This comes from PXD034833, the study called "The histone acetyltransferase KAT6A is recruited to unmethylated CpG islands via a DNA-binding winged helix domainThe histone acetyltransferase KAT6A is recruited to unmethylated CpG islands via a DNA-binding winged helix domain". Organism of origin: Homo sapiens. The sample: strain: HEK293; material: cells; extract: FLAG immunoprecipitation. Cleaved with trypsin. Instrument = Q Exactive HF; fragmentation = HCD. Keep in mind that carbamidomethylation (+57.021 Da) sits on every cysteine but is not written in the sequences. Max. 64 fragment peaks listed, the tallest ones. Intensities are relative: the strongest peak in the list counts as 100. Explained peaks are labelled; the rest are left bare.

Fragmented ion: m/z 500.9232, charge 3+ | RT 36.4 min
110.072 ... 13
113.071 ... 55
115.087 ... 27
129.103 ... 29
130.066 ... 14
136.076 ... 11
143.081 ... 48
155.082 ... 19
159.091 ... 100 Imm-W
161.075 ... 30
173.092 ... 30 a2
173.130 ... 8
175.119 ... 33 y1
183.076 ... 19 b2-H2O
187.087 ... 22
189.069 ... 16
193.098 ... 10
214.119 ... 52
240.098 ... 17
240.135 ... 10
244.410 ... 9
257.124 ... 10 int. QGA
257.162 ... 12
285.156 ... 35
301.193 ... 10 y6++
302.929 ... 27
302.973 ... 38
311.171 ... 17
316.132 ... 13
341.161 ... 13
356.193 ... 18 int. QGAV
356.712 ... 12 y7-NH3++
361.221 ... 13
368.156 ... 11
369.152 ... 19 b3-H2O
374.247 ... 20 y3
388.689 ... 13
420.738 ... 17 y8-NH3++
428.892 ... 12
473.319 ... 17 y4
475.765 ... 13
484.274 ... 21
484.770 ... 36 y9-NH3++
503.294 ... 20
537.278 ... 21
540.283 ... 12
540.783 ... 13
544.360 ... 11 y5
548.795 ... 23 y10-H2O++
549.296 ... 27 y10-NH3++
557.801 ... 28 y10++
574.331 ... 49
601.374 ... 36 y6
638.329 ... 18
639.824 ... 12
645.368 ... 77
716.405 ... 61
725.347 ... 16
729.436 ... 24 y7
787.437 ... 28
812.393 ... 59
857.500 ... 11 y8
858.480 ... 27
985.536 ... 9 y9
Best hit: EAWEQQQGAVAKR
Est. probability: 99%
Mods: none
Elemental formula: C64H101N21O21
Precursor error: -0.2 ppm
Matched intensity: 33%
From protein: Nucleolar protein 9 (NOP9, Q86U38)
Position in protein: 614-626
Neutral mass: 1499.748 Da